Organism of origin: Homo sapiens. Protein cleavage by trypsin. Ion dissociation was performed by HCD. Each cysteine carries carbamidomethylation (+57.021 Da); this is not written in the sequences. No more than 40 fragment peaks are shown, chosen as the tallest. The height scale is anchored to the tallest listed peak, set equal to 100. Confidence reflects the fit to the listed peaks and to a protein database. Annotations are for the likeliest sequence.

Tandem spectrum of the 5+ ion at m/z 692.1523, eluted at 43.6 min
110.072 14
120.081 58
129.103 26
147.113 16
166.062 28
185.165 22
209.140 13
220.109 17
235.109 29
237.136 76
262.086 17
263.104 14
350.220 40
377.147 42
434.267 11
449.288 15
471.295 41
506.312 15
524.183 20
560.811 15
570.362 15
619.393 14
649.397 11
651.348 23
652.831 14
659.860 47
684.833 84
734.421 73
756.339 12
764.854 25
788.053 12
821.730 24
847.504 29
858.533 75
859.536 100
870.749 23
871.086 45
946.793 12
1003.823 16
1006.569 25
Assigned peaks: 147.113 -> y1 +K | 471.295 -> y4 +PNI | 570.362 -> y5 +V | 684.833 -> y12++ | 764.854 -> y13++ +C | 788.053 -> y20+++ | 821.730 -> y21+++ +T | 870.749 -> y22+++ +F | 946.793 -> y24+++ +DI | 237.136 -> b2 +VH | 350.220 -> b3 +L | 449.288 -> b4 +V | 506.312 -> b5 +G | 619.393 -> b6 +I | 734.421 -> b7 +D | 847.504 -> b8 +I | 129.103 -> y1-H2O | 652.831 -> y12-CH4SO++ | 756.339 -> y13-NH3++ | 209.140 -> a2 | 262.086 -> int. NM[Oxidation] | 110.072 -> Imm-H | 120.081 -> Imm-F | 871.086 -> y22+++ 13C
Peptide: VHLVGIDIFTGKKYEDICPSTHNM[Oxidation]DVPNIK
Confidence: 90%
Close rivals: none close
PTMs: oxidation on M24
Chemical formula: C153H242N40O47S2
Error: +1.0 ppm
Matched intensity: 59%
Precursor neutral mass: 3455.725 Da
Residues the ladder does not order: V1-H2, G11-I17, P19-D25, P27-I29